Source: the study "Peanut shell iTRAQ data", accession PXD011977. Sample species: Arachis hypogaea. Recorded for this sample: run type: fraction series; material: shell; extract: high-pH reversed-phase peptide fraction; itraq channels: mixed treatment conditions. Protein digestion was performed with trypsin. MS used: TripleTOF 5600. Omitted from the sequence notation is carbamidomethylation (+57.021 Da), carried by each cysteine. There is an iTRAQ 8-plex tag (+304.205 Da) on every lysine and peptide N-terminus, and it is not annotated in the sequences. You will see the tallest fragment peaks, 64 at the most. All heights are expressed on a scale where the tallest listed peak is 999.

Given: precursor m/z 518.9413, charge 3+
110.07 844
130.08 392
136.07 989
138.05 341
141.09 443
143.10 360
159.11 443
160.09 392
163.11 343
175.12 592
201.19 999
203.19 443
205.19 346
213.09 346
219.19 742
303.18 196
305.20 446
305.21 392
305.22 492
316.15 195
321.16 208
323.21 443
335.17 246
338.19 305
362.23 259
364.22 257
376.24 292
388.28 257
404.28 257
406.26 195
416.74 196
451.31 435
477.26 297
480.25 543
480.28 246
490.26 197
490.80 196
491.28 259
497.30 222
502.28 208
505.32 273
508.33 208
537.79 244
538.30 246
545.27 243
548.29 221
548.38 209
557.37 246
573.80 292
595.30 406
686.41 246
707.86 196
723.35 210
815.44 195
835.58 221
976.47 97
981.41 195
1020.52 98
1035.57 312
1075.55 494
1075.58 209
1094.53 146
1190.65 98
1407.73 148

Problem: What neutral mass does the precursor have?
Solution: M = (m/z − 1.00728) × 3 = 1553.802 Da.

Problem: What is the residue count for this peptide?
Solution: 10 residues long.

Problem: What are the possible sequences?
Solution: {"LREEQDAAYR": "95%"}

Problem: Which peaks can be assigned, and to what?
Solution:
Y immonium 136.07
y1 175.12
intact tag 305.21
y2-NH3 321.16
b4²⁺ 416.74
y4 480.25
b6²⁺ 538.30
b2-NH3 557.37
b7²⁺ 573.80
b3-NH3 686.41
y6 723.35
y8 981.41
b6 1075.58